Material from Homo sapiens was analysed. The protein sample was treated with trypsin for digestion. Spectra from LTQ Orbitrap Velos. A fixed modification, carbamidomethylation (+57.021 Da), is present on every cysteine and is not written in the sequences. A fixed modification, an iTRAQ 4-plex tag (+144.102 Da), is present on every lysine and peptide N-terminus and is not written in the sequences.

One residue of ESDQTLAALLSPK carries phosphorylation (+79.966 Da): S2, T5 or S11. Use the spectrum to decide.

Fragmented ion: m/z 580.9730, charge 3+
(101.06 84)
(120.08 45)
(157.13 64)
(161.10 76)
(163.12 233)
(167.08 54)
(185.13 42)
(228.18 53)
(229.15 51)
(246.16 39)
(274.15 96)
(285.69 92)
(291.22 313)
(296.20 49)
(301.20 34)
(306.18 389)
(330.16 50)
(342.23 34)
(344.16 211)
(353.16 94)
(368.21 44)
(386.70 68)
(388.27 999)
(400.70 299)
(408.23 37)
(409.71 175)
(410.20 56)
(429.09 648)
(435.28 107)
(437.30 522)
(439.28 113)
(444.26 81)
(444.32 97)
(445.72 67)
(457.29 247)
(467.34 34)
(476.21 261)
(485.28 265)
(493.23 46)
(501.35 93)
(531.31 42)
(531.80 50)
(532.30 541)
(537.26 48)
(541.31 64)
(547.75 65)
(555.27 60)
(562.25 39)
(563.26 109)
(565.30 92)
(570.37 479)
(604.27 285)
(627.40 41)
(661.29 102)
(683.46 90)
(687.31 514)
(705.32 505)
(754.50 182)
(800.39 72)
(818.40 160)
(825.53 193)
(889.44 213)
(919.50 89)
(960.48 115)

With the modification at S11, the peptide reads ESDQTLAALLS[Phospho]PK. On the basis of b5 at 705.32, b6 at 818.40 and b7 at 889.44, the site that fits is S11, not T5. Ion(s) b3 at 476.21, b4 at 604.27 and b5 at 705.32: match for S11, no match for S2.

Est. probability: 0.99
Annotation: 157.13 int LA-CO, 185.13 int LA, 229.15 y3-H3PO4²⁺, 246.16 a1, 274.15 b1, 285.69 y4-H3PO4²⁺, 291.22 y1, 388.27 y2, 457.29 y3-H3PO4, 476.21 b3, 537.26 y3-H2O, 555.27 y3, 570.37 y4-H3PO4, 604.27 b4, 683.46 y5-H3PO4, 687.31 b5-H2O, 705.32 b5, 754.50 y6-H3PO4, 800.39 b6-H2O, 818.40 b6, 825.53 y7-H3PO4, 889.44 b7, 960.48 b8